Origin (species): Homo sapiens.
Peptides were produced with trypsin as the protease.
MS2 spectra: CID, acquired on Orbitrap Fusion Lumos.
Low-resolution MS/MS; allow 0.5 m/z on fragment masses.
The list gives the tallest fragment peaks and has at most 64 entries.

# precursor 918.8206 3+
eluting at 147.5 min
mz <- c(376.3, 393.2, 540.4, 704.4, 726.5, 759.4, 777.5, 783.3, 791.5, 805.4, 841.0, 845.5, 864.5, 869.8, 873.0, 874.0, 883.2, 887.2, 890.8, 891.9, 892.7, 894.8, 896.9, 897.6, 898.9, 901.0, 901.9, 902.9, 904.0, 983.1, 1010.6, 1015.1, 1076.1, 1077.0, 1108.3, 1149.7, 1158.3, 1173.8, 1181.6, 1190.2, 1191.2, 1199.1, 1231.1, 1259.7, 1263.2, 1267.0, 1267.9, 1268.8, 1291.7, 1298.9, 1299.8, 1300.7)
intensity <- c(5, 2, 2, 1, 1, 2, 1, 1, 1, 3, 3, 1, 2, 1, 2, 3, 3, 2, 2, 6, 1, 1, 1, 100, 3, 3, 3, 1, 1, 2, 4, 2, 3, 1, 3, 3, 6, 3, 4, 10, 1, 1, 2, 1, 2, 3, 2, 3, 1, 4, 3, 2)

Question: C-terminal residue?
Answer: Lysine, i.e. K.

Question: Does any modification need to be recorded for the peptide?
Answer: Yes, report a TMT 6/10/11-plex tag on the N-terminus, oxidation on M9 and a TMT 6/10/11-plex tag on K20.

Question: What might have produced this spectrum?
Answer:
- (+229.16)-YFWGNLPGM(+15.99)NRPLASTVNDK(+229.16)	99%

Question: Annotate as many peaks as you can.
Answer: y1+ = 376.3 | y5+ = 805.4 | y14++ = 873.0 | b5+ = 897.6 | b6+ = 1010.6 | y17++ = 1015.1 | y18++ = 1108.3 | y9+ = 1173.8 | b19++ = 1190.2

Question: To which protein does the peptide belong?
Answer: DNA (cytosine-5)-methyltransferase 3A (DNMT3A, Q9Y6K1), residues 793 to 812.

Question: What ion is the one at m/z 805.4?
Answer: m/z: 805.4 | Ion: y5+ | Description: the last 5 residues (TVNDK), charge 1+